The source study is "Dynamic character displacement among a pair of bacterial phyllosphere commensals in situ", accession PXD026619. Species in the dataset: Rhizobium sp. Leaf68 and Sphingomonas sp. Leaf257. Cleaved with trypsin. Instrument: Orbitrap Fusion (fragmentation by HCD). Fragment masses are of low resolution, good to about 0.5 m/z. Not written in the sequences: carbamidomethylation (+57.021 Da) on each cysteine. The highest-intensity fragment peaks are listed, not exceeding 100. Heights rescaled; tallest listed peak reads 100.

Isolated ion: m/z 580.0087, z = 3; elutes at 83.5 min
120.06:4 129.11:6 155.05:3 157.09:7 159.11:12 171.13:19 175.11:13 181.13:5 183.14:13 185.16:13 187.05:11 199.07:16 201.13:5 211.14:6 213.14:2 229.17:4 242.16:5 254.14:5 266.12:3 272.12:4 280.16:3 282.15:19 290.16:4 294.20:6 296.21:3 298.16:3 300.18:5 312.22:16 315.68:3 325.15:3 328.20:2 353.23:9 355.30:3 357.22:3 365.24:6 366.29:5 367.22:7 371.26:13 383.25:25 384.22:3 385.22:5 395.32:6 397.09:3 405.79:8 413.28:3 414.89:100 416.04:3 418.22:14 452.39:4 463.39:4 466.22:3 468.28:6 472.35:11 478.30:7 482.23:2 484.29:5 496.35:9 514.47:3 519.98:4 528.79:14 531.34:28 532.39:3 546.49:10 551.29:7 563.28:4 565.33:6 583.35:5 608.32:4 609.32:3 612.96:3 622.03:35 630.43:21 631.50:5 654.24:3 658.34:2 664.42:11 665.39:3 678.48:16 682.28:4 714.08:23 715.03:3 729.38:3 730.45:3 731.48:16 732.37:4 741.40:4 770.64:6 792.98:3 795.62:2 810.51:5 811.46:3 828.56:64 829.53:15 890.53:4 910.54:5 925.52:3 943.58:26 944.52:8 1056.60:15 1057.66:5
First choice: TPIAISVLDPTVLKDR, 50% or TPIAISVIDPTVLKDR, 50%
The sequence fits with Ile and with Leu.
Peak assignments under the best match:
y7++ or y11+++	414.89
y7	828.56
y11++	622.03
y4	531.34
y8	943.58
b4	383.25
y13++	714.08
y5	630.43
a2	171.13
y6	731.48
b2	199.07
b3	312.22
y12++	678.48
y9	1056.60
y7 isotope	829.53
y9++	528.79
y3	418.22
y1	175.11
b7-H2O	664.42
y8++	472.35
b5	496.35
y9+++	353.23
y8 isotope	944.52
b5-H2O	478.30
b6-H2O	565.33
b4-H2O	365.24
b3-H2O	294.20
b2-H2O	181.13
y5 isotope	631.50
b6	583.35
b9	910.54
y9 isotope	1057.66
y2-H2O	272.12
y6 isotope	732.37
y2	290.16
y4 isotope	532.39
b4 isotope	384.22
b7-H2O isotope	665.39